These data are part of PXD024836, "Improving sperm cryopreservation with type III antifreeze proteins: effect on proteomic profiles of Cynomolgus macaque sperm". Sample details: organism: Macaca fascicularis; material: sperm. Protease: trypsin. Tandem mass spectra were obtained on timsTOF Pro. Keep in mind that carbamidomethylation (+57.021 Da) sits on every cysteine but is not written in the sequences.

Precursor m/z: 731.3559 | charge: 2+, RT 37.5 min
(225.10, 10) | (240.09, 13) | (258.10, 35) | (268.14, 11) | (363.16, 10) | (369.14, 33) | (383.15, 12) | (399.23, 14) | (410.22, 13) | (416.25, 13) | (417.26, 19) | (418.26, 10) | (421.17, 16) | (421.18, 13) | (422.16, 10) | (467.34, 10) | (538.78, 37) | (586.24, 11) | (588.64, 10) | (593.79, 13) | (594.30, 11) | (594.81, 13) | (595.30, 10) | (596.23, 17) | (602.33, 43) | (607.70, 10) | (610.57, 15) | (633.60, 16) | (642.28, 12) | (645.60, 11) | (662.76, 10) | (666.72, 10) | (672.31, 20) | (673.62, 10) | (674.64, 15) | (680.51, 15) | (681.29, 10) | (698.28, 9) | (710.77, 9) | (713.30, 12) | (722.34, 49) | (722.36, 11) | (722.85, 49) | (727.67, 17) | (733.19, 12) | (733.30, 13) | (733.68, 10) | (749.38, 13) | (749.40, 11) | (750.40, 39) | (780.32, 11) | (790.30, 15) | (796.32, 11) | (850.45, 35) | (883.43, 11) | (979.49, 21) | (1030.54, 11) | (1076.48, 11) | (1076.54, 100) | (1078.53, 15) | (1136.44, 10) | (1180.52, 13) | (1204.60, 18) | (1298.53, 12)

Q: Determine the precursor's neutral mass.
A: Neutral mass: 1460.697 Da; formula: (m/z − 1.00728) × 2.

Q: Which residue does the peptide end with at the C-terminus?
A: It is arginine (R).

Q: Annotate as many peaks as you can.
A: 416.25 y3 | 602.33 y4 | 749.40 y5 | 850.45 y6 | 979.49 y7 | 1076.54 y8 | 1204.60 y9 | 713.30 b6 | 399.23 y3-17 | 369.14 b3-17 | 722.34 precursor-18^2+ | 722.85 precursor-18^2+ isotope

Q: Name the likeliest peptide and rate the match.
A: QEQPETFWIQR - 99%

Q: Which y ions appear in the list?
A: y3, y4, y5, y6, y7, y8 and y9.

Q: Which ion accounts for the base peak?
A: Ion: y8. m/z: 1076.54. Corresponds to the last 8 residues (PETFWIQR), charge 1+.

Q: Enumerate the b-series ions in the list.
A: b6.